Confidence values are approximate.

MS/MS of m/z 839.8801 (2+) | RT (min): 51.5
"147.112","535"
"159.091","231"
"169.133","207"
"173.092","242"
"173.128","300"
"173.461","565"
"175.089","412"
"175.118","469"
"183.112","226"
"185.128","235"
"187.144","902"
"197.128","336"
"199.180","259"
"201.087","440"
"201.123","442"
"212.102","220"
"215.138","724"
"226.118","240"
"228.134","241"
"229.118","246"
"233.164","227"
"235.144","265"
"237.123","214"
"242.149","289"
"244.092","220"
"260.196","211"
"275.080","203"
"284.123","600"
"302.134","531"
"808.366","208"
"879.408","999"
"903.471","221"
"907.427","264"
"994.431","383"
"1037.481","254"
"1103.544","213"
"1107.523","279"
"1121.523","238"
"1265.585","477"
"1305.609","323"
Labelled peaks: 175.12 y1, 275.08 b3, 903.47 y9, 1103.54 y11, 1305.61 y13
What it could be:
1) GC(+57.02)GVSDAEMGILAGADR, probability 0.90
Chemical formula: C66H111N21O26S2; Monoisotopic mass: 1677.7451 Da; Precursor error: +0.4 ppm; Explained intensity: 10%; Bond coverage: 5 of 16; Measured neutral mass: 1677.746 Da; Order not fixed by the main ion series: G1-G3, S5-D6, A7-E8, M9-D16

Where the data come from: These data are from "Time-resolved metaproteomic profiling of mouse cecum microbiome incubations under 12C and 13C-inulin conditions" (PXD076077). Mouse cecal microbial communities were incubated anaerobically in diluted medium with inulin, either unlabeled or uniformly 13C-labeled, to trace substrate assimilation into proteins by proteomic stable isotope probing. Samples were taken over a 24-hour time course (0–24 h) with biological replicates and analysed by label-free metaproteomics. Digested with trypsin. MS2 spectra: HCD, acquired on Orbitrap Fusion.